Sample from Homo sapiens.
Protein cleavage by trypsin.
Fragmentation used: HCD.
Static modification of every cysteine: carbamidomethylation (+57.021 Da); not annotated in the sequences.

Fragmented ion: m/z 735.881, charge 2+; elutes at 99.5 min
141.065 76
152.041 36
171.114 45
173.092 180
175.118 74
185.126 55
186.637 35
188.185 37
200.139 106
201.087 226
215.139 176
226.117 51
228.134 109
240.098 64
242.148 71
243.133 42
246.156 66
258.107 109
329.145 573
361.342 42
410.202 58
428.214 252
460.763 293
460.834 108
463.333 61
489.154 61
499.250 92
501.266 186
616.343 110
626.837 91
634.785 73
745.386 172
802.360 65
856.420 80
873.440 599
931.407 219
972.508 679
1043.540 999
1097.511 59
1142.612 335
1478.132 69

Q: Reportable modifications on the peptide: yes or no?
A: Affirmative: deamidation on Q2.

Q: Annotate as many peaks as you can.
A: int. VA at 171.114, a2 at 173.092, y1 at 175.118, int. IA at 185.126, int. QV-CO at 200.139, b2 at 201.087, int. EI-CO at 215.139, int. QV at 228.134, int. EI at 243.133, y2 at 246.156, int. Q[+0.9840]Q at 258.107, b3 at 329.145, b4-H2O at 410.202, b4 at 428.214, b5 at 499.250, y5 at 616.343, y11-H2O^2 at 626.837, y6 at 745.386, y7-NH3 at 856.420, y7 at 873.440, y8 at 972.508, y9 at 1043.540, y10 at 1142.612

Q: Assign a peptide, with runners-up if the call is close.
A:
- AQ[+0.9840]QVAVQEQEIAR	0.99

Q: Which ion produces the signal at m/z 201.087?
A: mz=201.087; ion=b2; description=the first 2 residues (AQ), charge 1+

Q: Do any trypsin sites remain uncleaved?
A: Zero missed sites.